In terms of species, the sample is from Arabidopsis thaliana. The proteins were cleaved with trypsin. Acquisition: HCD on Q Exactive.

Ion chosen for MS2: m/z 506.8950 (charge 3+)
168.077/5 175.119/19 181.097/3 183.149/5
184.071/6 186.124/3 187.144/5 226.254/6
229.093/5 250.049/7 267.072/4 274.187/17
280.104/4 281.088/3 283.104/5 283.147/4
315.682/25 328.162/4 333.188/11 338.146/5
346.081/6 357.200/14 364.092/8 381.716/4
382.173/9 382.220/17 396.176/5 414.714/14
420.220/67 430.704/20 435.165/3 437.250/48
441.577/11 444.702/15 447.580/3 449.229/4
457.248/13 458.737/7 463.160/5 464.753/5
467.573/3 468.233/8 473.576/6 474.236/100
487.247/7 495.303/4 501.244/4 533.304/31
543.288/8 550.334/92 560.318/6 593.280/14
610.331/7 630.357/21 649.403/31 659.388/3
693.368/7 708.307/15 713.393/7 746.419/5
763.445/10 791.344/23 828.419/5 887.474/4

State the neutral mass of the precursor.
1517.663 Da [(m/z − 1.00728) × 3].

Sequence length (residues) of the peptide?
13 residues in total.

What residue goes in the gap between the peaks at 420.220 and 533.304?
A difference of 113.084 is observed; it matches leucine or isoleucine (L/I), residue mass 113.084.

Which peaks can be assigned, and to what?
y1+ at 175.119, int(S(+79.97)V) at 267.072, b3-H3PO4+ at 283.147, y6++ at 315.682, y3+ at 333.188, y7-H3PO4++ at 357.200, b4-H3PO4+ at 382.220, b7-H3PO4++ at 396.176, y8-H3PO4++ at 414.714, y4+ at 420.220, b8-H3PO4++ at 444.702, parent-H3PO4+++ at 474.236, b5-H3PO4+ at 495.303, b9-H3PO4++ at 501.244, y5+ at 533.304, b5+ at 593.280, b6-H3PO4+ at 610.331, y6+ at 630.357, b6+ at 708.307, y7-H3PO4+ at 713.393, b7-H3PO4+ at 791.344, y8-H3PO4+ at 828.419

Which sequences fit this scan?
{"GRS(+79.97)VLDT(+79.97)PLSSAR": "very strong, 99%"}

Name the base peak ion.
That's parent-H3PO4+++ at m/z 474.236, in other words the whole peptide after loss of phosphoric acid.

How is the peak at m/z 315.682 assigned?
The annotation at m/z 315.682 is y6++, which stands for the last 6 residues (PLSSAR), charge 2+.